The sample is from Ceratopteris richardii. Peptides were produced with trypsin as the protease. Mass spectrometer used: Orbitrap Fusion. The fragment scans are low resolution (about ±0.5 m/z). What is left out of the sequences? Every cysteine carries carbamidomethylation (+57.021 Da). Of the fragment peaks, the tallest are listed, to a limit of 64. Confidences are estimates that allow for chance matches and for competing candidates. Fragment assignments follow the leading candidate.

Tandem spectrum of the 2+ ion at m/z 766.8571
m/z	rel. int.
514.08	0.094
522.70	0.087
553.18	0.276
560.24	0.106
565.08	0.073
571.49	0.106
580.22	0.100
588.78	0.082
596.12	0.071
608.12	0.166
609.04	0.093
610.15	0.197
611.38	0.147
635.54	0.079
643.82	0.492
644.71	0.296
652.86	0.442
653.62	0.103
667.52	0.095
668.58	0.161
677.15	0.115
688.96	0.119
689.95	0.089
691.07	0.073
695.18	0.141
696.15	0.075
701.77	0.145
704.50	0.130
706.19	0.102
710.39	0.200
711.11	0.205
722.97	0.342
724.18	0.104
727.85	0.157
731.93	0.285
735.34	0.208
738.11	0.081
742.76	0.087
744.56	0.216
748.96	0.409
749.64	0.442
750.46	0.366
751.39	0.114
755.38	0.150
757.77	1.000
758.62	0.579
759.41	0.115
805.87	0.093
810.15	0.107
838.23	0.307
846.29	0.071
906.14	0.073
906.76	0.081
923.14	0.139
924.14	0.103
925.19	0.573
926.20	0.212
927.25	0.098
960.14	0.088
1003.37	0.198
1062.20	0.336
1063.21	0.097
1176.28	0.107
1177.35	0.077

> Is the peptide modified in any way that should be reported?
No.

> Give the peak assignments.
553.18  y5
610.15  y6
722.97  y7
838.23  y8
925.19  y9
1062.20  y10
1176.28  y11
588.78  y11(2+)
652.86  y12(2+)
710.39  y13(2+)
608.12  b5
695.18  b6
810.15  b7
923.14  b8
677.15  b6-H2O
906.14  b8-NH3
757.77  prec-H2O(2+)
696.15  b6 M+1
924.14  b8 M+1
926.20  y9 M+1
1063.21  y10 M+1
1177.35  y11 M+1

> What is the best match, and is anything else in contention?
IDQNHSDLGSGSFR [99%]